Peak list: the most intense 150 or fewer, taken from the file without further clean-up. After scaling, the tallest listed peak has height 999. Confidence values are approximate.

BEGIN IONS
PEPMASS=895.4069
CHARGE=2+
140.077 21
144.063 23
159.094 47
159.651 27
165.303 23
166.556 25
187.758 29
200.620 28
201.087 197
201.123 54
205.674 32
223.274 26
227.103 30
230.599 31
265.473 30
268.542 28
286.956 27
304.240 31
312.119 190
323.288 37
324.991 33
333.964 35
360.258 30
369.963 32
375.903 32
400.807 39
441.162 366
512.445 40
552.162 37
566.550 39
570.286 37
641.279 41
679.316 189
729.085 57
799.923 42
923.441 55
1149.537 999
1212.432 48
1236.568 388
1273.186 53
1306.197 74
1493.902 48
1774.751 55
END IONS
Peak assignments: 679.316 y6 | 923.441 y8 | 1149.537 y10 | 1236.568 y11 | 312.119 b3 | 441.162 b4 | 641.279 b6 | 201.087 EA internal | 201.123 LS internal | 227.103 PE internal | 159.094 Imm-W
Best hit: (pyro)-QEAELSPEMISSGSWR
Posterior probability: 90%
Mods: cyclisation to pyroglutamate on the N-terminus
Molecular formula: C76H116N20O28S
Mass error: +0.2 ppm
Matched intensity: 69%
Bonds covered: 6 of 15
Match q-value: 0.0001
Order not shown by the fragments: Q1-A3, P7-E8, M9-I10, S11-R16

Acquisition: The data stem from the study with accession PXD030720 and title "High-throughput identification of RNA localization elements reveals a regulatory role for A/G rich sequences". Sampled organism(s): Mus musculus. Conditions of this sample: material: RNA pull-down eluate from differentiated neuronal cell lysate; extract: desthiobiotinylated RNA affinity purification. The proteins had been digested by trypsin. Recorded on Q Exactive HF. Peaks come from MaxQuant's processed lists, in which most multiply charged fragments are given as 1+.